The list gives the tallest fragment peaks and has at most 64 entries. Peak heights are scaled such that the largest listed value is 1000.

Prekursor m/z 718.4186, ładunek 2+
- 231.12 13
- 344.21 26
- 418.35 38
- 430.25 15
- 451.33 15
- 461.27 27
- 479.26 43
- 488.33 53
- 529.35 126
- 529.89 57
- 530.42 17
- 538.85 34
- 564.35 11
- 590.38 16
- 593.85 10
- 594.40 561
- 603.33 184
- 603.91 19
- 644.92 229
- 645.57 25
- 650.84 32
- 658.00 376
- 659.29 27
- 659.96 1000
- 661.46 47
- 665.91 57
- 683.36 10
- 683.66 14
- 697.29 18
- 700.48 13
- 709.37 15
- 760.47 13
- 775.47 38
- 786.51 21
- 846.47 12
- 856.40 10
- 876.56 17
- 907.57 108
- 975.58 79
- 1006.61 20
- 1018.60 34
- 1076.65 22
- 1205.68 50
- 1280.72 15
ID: [TMTpro]-ITAAGGTVTELV, very likely, 90%
Modifications: a TMTpro tag on the N-terminus
Share of listed intensity explained: 8%
Cleavages seen: 6 of 11
Precursor neutral mass: 1434.823 Da
Stretches of unproven order: T2-A3, A4-T7, L11-V12
Assignments:
461.27,y4
1018.60,y11
418.35,b1
590.38,b3
876.56,b7
975.58,b8
1076.65,b9
1205.68,b10

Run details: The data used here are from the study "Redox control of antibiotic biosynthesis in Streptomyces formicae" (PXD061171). Source species: Streptomyces formicae. Sample details: material: whole-cell biomass; medium: SFM agar; time: 5 days growth. Digestion: trypsin. Recorded with CID fragmentation (instrument: Orbitrap Eclipse). Fragment masses are of low resolution, good to about 0.5 m/z.